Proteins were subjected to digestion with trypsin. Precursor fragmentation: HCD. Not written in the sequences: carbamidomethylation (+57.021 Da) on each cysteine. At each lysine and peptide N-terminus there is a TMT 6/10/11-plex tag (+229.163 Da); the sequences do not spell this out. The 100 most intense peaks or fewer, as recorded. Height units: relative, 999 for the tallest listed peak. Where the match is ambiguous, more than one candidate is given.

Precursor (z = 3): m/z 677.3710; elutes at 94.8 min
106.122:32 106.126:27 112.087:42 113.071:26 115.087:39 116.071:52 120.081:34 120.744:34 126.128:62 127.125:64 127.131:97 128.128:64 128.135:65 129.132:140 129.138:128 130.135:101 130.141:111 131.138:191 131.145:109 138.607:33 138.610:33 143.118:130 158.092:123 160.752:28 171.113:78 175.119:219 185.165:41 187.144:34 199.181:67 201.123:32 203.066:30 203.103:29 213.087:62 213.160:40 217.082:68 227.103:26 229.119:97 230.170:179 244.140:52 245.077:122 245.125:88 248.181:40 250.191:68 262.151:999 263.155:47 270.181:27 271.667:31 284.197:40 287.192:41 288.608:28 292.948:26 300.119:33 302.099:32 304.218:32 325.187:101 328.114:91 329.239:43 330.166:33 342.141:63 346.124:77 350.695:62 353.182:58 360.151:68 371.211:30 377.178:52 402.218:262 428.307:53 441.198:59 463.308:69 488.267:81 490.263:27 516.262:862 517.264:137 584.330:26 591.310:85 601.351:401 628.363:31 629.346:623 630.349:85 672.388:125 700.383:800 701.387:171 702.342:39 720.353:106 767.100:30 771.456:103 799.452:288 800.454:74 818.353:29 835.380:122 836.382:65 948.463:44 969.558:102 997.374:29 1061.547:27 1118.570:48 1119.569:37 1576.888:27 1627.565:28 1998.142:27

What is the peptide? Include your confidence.
- GDNIAVIGLIDETIDSR, confident, 99%

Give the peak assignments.
immonium R-17 (112.087), reporter (126.128), reporter (127.125), reporter (127.131), reporter (128.128), reporter (128.135), reporter (129.132), reporter (129.138), reporter (130.135), reporter (130.141), reporter (131.138), reporter (131.145), int. AV-28 (143.118), y1-17 (158.092), int. AV (171.113), y1 (175.119), int. VI-28 (185.165), int. ID-28 (201.123), int. DS (203.066), int. VI (213.160), int. DE-28 (217.082), int. ID (229.119), cleaved tag (230.170), y2-18 (244.140), int. DE (245.077), y2-17 (245.125), y2 (262.151), y2+i (263.155), int. VIG (270.181), int. IAV (284.197), b1 (287.192), int. DET-18 (328.114), int. TID (330.166), int. DET (346.124), y3-17 (360.151), y3 (377.178), b2 (402.218), a3 (488.267), y4 (490.263), b3 (516.262), b3+i (517.264), y5 (591.310), a4 (601.351), b4 (629.346), b4+i (630.349), a5 (672.388), b5 (700.383), b5+i (701.387), y6-18 (702.342), y6 (720.353), a6 (771.456), b6 (799.452), b6+i (800.454), y7-17 (818.353), y7 (835.380), y7+i (836.382), y8 (948.463), b8 (969.558), y9 (1061.547), y10 (1118.570), y10+i (1119.569)

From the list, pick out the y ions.
y1, y2, y3, y4, y5, y6, y7, y8, y9 and y10.